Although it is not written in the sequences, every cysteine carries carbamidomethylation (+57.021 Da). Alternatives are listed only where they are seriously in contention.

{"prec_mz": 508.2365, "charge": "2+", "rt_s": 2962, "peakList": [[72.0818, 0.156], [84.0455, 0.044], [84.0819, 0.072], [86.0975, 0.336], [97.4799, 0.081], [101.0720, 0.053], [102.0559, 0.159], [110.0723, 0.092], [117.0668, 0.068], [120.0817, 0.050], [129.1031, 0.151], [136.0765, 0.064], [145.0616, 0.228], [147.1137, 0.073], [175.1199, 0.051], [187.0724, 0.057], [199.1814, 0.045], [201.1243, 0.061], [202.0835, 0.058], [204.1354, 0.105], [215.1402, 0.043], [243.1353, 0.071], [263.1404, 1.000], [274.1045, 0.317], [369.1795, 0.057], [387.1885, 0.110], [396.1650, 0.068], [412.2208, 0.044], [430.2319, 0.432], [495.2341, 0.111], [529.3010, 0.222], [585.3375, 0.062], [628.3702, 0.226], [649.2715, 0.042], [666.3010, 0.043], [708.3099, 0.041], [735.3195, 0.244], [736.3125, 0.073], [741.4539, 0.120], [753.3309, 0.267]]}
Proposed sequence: SGNHVNGSPF (0.99)
Chemical formula: C43H62N14O15; Share of listed intensity explained: 44%; Backbone bonds with an ion: 5 of 9; Neutral mass: 1014.458 Da; Cleavage: one end was not made by the enzyme
Annotation:
V immonium: 72.0818
H immonium: 110.0723
a2: 117.0668
F immonium: 120.0817
b2: 145.0616
y2: 263.1404
b4: 396.1650
b5: 495.2341
b7-NH3: 649.2715
b7: 666.3010
b8-H2O: 735.3195
b8-NH3: 736.3125
b8: 753.3309

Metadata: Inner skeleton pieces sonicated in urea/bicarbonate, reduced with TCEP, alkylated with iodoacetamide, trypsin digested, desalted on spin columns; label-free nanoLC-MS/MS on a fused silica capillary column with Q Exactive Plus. Sample details: organism: Montipora capitata; material: skeletal matrix; treatment: non-bleached. Enzyme used for proteolysis: trypsin. Precursor fragmentation: HCD.